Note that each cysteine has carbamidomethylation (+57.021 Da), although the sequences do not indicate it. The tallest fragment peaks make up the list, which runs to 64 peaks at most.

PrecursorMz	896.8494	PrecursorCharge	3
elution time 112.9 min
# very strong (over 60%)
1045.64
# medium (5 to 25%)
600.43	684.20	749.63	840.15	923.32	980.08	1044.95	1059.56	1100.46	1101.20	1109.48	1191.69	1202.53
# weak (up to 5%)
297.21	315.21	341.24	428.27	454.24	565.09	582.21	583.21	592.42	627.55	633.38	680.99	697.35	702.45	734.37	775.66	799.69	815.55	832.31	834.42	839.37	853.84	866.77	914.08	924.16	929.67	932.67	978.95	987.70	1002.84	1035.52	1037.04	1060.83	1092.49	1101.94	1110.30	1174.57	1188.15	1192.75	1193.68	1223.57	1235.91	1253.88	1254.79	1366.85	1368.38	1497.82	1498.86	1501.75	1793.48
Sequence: TALGEQPQAPVVPNVKPFEKLSILI
Reliability: 0.90
Molecular formula: C125H206N30O35
Theoretical neutral mass: 2687.5262 Da
Precursor mass error: +0.1 ppm
Share of listed intensity explained: 29%
Bonds covered: 9 of 24
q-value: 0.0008
Precursor neutral mass: 2687.526 Da
Residues whose order the peaks leave open: T1-L3, G4-E5, A9-V11, P13-V15, P17-I25
Explained peaks: 315.21 (a4); 454.24 (b5-H2O); 582.21 (b6-H2O); 600.43 (b6); 697.35 (b7); 749.63 (y13++); 932.67 (y17++); 1044.95 (y19++); 1059.56 (y9); 1092.49 (b11); 1109.48 (y20++); 1191.69 (b12); 1192.75 (b12 M+1); 1202.53 (y22++); 1497.82 (y13); 1498.86 (y13 M+1); 1501.75 (b15)

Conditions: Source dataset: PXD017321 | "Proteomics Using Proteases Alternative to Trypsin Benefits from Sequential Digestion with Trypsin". The sample was taken from Schizosaccharomyces pombe OY26. Precursors were fragmented using CID; instrument: LTQ Orbitrap Elite. Fragment masses are of low resolution, good to about 0.5 m/z.